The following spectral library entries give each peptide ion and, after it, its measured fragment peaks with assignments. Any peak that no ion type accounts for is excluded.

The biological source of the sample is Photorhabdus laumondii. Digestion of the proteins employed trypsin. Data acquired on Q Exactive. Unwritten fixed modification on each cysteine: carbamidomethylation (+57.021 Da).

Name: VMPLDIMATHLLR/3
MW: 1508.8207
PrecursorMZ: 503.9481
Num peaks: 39
104.053 15 M immonium
110.072 8 H immonium
175.119 11 y1
183.149 66 internal-PL-28
201.123 17 internal-LD-28
203.121 100 a2
211.144 22 internal-PL
229.119 13 internal-LD
231.116 17 b2
269.677 10 y4(2+)
288.203 9 y2
320.201 5 y5(2+)
326.171 55 internal-PLD
342.205 4 internal-LDI
355.720 4 y6(2+)
360.160 5 internal-DIM
401.287 14 y3
421.240 20 y7(2+)
427.245 49 y11(3+)
431.198 2 internal-DIMA
439.255 15 internal-PLDI
457.216 3 internal-MPLD
470.924 1 y12(3+)
477.781 12 y8(2+)
526.287 4 y9-18(2+)
535.296 33 y9(2+)
538.347 19 y4
570.296 4 internal-PLDIM
582.834 2 y10-18(2+)
591.837 23 y10(2+)
631.354 2 y11-18(2+)
639.394 23 y5
640.364 28 y11(2+)
710.431 43 y6
841.471 59 y7
954.556 18 y8
1052.556 2 y9-17
1069.583 49 y9
1182.669 12 y10
Estimated probability: 0.99

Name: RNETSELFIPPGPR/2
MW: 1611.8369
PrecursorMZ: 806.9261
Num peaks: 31
112.087 4 R-17 immonium
120.081 7 F immonium
157.109 15 y1-18
175.119 9 y1
252.134 2 internal-PPG
255.145 3 y2-17
271.151 3 b2
272.171 3 y2
400.194 11 b3
409.217 4 y4-17
426.246 2 y4
506.272 33 y5-17
523.299 27 y5
636.383 4 y6
717.317 9 b6
783.446 3 y7
797.924 13 precursor-18(2+)
798.415 100 precursor-17(2+)
830.398 3 b7
896.542 11 y8
960.446 3 b8-17
977.465 10 b8
1062.557 17 a9
1073.525 4 b9-17
1090.553 39 b9
1112.614 4 y10
1213.661 10 y11
1341.678 3 b12
1342.701 6 y12
1439.721 3 y13-17
1456.746 14 y13
Estimated probability: 0.99

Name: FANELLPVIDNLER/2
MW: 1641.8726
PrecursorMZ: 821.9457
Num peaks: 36
120.081 12 F immonium
175.119 6 y1
186.088 2 internal-AN
191.118 3 a2
215.139 2 internal-EL-28
216.098 2 internal-NE-28
219.113 5 b2
226.083 2 internal-NE-18
227.176 2 internal-LL
243.134 3 internal-EL
244.093 10 internal-NE
315.130 5 internal-ANE
333.156 8 b3
339.167 3 internal-NEL-18
357.177 11 internal-NEL
428.215 5 internal-ANEL
434.203 3 a4
445.173 2 b4-17
462.199 9 b4
470.261 2 internal-NELL
478.265 2 y8(2+)
531.289 10 y4
547.289 5 a5
558.257 4 b5-17
575.282 9 b5
646.317 4 y5
660.376 2 a6
671.343 3 b6-17
688.367 3 b6
759.402 4 y6
858.470 2 y7
938.495 2 y8-17
955.522 100 y8
1068.606 25 y9
1181.691 9 y10
1310.735 2 y11
Estimated probability: 0.99

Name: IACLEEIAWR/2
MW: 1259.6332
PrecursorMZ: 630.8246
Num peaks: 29
102.056 5 E immonium
133.043 61 C(cam) immonium
157.134 44 a2
159.092 6 W immonium
175.119 28 y1
185.129 29 b2
204.080 5 internal-AC-28
232.075 17 internal-AC
243.134 6 internal-LE
246.127 41 internal-CL-28
274.122 16 internal-CL
317.165 5 a3
344.173 4 y2-17
345.159 46 b3
361.199 16 y2
372.179 5 internal-LEE
403.165 8 internal-CLE
432.235 32 y3
529.760 6 y8-18(2+)
532.209 6 internal-CLEE
538.765 11 y8(2+)
545.320 24 y4
674.362 41 y5
716.328 4 b6
785.392 7 y6-18
803.405 100 y6
916.490 63 y7
1076.521 57 y8
1147.556 33 y9
Estimated probability: 0.99